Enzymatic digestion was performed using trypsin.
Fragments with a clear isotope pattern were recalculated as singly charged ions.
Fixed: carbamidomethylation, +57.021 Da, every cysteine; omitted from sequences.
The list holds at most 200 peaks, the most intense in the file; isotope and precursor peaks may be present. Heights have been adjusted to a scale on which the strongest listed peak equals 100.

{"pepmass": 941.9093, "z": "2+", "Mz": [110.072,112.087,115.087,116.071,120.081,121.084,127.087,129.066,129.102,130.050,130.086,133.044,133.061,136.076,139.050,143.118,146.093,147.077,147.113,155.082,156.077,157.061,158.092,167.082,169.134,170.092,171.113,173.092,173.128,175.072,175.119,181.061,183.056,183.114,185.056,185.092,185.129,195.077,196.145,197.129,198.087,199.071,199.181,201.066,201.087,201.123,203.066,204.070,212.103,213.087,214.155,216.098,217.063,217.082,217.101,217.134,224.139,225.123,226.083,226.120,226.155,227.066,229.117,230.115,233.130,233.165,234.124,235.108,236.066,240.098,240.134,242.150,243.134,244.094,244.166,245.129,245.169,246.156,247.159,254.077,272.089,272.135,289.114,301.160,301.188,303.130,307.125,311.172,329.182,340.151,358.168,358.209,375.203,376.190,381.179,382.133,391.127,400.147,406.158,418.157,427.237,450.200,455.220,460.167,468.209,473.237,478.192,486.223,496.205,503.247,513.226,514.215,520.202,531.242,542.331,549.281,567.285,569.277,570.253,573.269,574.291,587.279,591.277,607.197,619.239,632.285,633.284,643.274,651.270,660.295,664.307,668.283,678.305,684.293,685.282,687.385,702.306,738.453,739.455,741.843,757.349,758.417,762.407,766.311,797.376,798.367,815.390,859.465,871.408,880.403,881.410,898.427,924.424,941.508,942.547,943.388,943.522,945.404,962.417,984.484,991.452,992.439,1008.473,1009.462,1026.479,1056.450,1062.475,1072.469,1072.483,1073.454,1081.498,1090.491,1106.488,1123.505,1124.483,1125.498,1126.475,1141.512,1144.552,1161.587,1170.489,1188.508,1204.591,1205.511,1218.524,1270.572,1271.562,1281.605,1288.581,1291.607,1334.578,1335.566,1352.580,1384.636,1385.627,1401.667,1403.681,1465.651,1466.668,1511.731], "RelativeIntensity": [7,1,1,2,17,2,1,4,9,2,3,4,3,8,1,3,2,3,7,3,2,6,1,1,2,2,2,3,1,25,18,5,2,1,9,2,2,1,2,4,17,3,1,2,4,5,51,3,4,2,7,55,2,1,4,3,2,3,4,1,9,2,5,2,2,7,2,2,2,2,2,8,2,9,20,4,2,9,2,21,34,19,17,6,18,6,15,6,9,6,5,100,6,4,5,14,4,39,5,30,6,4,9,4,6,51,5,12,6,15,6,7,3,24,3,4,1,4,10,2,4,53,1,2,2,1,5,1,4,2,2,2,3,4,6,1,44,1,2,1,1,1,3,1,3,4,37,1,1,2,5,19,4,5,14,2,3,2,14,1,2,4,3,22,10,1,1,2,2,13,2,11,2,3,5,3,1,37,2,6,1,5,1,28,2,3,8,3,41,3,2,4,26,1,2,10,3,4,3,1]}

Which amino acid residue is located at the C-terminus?
K (lysine).

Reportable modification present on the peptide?
Yes. Modification list: oxidation on M9 and deamidation on N13.

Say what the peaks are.
120.081 [imm. F], 121.084 [imm. F M+1], 127.087 [internal-GP-CO], 129.102 [y1-H2O], 130.086 [y1-NH3], 147.113 [y1], 155.082 [internal-GP], 175.072 [a2], 185.056 [b2-H2O], 198.087 [internal-SQ-H2O], 201.123 [internal-LD-CO], 203.066 [b2], 204.070 [b2 M+1], 212.103 [internal-GGP], 214.155 [internal-QL-CO], 216.098 [internal-SQ], 217.101 [internal-SQ M+1], 226.155 [y2-H2O], 229.117 [internal-LD], 242.150 [internal-QL], 244.094 [internal-DQ], 244.166 [y2], 245.169 [y2 M+1], 272.089 [b3-H2O], 301.188 [y3], 303.130 [internal-SSQ], 311.172 [internal-SQL-H2O], 329.182 [internal-SQL], 358.209 [y4], 376.190 [internal-LFD], 391.127 [internal-DQM[Oxidation]], 400.147 [b4-H2O], 418.157 [b4], 473.237 [y5], 503.247 [a5], 513.226 [b5-H2O], 514.215 [b5-NH3], 531.242 [b5], 570.253 [y6-NH3], 587.279 [y6], 660.295 [b6-H2O], 668.283 [y12-NH3^2], 678.305 [b6], 684.293 [y7-H2O], 685.282 [y7-NH3], 702.306 [y7], 798.367 [y8-NH3], 815.390 [y8], 898.427 [y9-CH4SO], 945.404 [y9-NH3], 962.417 [y9], 1026.479 [y10-CH4SO], 1072.469 [y10-H2O], 1073.454 [y10-NH3], 1090.491 [y10], 1141.512 [y11-CH4SO], 1205.511 [y11], 1288.581 [y12-CH4SO], 1334.578 [y12-H2O], 1352.580 [y12], 1401.667 [y13-CH4SO], 1465.651 [y13]

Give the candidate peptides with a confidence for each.
1. DSSQLFDQM[Oxidation]LDNN[Deamidated]GGPK, firm

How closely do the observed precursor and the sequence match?
Theoretical m/z 941.9098; mass error -0.5 ppm.

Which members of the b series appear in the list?
b2, b4, b5 and b6.